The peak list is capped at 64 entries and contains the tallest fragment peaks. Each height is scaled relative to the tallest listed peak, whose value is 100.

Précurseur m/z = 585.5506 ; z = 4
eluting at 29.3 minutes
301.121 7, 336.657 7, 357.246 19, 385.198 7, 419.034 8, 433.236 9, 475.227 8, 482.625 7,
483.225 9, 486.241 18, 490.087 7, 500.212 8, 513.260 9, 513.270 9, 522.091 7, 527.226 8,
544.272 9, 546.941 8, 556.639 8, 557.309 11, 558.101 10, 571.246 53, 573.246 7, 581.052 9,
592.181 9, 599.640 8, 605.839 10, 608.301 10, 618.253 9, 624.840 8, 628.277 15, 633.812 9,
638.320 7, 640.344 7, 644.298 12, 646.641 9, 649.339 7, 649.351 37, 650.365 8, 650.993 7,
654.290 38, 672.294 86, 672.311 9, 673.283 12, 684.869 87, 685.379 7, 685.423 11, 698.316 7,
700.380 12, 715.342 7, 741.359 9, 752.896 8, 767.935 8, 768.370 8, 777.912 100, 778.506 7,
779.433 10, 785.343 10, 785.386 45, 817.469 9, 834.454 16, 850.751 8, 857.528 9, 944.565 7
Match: [Acetyl]-ADRDATLWASHEKMLSQPLK (prob. 99%)
Modifications: acetylation on the N-terminus
Elemental formula: C102H163N29O32S
Theoretical neutral mass: 2338.1740 Da
Error: -0.3 ppm
Cleavages seen: 10 of 19
Annotated peaks: b6 2+ = 336.657, y3 = 357.246, y11 3+ = 433.236, b8 2+ = 486.241, b4 = 500.212, y14 3+ = 556.639, b5 = 571.246, prec-H2O 4+ = 581.052, y10 2+ = 605.839, y11-H2O 2+ = 640.344, a6 = 644.298, y11 2+ = 649.351, b6-H2O = 654.290, b6 = 672.294, y12 2+ = 684.869, y6 = 685.423, b12 2+ = 698.316, y13 2+ = 777.912, b7 = 785.386, y14 2+ = 834.454, y8 = 944.565

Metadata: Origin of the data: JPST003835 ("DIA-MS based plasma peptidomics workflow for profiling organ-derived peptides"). In terms of species, the sample is from Mus musculus. Experimental condition: material: liver; extract: endogenous peptide extract. The workflow contained no protease digestion step. Data acquired on timsTOF HT.